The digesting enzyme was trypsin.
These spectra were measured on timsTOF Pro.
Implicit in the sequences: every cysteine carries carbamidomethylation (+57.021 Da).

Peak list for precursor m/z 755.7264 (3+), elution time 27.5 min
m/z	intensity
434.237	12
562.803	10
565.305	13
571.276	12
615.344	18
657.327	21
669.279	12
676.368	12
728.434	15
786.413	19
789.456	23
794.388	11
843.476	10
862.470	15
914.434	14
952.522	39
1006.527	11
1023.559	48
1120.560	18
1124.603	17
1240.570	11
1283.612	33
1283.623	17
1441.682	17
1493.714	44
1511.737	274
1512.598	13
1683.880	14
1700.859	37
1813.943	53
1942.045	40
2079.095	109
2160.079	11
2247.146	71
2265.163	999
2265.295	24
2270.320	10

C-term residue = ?
It is arginine (R).

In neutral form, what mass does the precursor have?
Mass (neutral) 2264.157 Da, computed as (m/z − 1.00728) × 3.

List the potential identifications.
ADHKIEGYQVTAYLNKATSR
Posterior probability: 99%
Other contenders: none close

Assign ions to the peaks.
434.237 is y4 | 562.803 is y10 2+ | 565.305 is b5 | 571.276 is b10 2+ | 657.327 is b12 2+ | 676.368 is y6 | 786.413 is y14 2+ | 789.456 is y7 | 914.434 is b8 | 952.522 is y8 | 1006.527 is y9-NH3 | 1023.559 is y9 | 1124.603 is y10 | 1700.859 is y15 | 1813.943 is y16 | 1942.045 is y17 | 2079.095 is y18 | 2265.163 is p

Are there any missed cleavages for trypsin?
2 skipped, after K4 and K16.

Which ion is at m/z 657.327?
The signal at m/z 657.327 is annotated b12 2+: the first 12 residues (ADHKIEGYQVTA), charge 2+.

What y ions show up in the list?
y4, y6, y7, y8, y9, y10, y14, y15, y16, y17 and y18.